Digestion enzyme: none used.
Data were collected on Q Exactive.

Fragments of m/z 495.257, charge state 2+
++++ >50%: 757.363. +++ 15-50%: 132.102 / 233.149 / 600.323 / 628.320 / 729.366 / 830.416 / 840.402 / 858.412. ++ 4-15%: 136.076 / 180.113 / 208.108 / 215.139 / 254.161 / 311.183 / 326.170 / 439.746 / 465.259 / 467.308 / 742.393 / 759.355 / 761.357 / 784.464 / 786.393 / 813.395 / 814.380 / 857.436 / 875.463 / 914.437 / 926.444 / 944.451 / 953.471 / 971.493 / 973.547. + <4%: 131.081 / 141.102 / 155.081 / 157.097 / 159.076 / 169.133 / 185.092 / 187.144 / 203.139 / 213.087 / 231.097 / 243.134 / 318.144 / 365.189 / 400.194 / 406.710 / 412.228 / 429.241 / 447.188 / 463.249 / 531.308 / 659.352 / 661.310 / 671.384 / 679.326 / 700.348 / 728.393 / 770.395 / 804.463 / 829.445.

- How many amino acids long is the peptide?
  Residues: 9.

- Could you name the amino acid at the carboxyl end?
  Leucine or isoleucine (L/I).

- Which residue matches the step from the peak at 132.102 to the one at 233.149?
  Here the gap is 101.047, a match for threonine (T) with its residue mass of 101.048.

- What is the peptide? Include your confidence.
  GPRPGYETL 99%

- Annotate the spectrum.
  y1 (132.102), Imm-Y (136.076), b2 (155.081), ET-H2O internal (213.087), y2-H2O (215.139), ET internal (231.097), y2 (233.149), PR internal (254.161), b3 (311.183), PGY internal (318.144), PGYE internal (447.188), b5 (465.259), a6 (600.323), b6 (628.320), y6 (679.326), a7 (729.366), b7 (757.363), a8 (830.416), b8-H2O (840.402), b8 (858.412)

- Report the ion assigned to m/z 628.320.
  m/z 628.320 represents b6, namely the first 6 residues (GPRPGY), charge 1+.

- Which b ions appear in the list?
  b2, b3, b5, b6, b7 and b8.

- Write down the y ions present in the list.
  y1, y2 and y6.

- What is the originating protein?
  Protein NKG7 (NKG7, Q16617), residues 157 to 165.